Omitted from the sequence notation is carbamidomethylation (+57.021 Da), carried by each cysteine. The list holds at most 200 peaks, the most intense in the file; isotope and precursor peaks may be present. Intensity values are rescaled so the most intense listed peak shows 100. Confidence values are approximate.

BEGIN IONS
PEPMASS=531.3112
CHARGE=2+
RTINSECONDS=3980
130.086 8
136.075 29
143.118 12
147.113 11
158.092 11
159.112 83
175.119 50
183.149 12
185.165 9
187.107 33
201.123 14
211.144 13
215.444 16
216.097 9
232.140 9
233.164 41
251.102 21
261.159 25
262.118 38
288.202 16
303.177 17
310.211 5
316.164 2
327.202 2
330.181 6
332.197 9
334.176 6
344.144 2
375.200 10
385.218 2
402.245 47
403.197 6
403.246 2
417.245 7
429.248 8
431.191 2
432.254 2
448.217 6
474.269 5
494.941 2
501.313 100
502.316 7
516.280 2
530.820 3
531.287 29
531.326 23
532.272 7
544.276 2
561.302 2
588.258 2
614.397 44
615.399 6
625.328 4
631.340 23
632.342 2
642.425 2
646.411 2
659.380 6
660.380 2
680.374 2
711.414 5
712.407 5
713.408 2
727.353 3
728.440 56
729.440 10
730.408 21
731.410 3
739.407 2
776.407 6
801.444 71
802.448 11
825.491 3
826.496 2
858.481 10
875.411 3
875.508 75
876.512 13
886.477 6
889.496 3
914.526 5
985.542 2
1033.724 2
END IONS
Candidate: SVFNIVVAGR (near certain, 99%)
Calculated monoisotopic mass: 1060.6029 Da
Error: +4.6 ppm
Explained intensity: 55%
Cleavages seen: 8 of 9
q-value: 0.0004
Order taken from the database: S1-V2
Fragment ions: y1-NH3 158.092; a2 159.112; y1 175.119; b2 187.107; y2 232.140; FN internal 262.118; y3 303.177; b3-H2O 316.164; NIV internal 327.202; b3 334.176; FNI internal 375.200; y4-NH3 385.218; y4 402.245; y4 isotope 403.246; b4-NH3 431.191; b4 448.217; VFNI internal 474.269; y5 501.313; y5 isotope 502.316; b5-NH3 544.276; b5 561.302; y6 614.397; y6 isotope 615.399; y7-NH3 711.414; y7 728.440; y7 isotope 729.440; y8-NH3 858.481; y8 875.508; y8 isotope 876.512

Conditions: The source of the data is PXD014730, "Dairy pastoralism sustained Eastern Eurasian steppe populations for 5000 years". Recorded for this sample: organism: Homo sapiens (ancient); material: dental calculus; extract: demineralized, SP3 protein extraction. Protein digestion was performed with trypsin. Analysis was carried out on Q Exactive.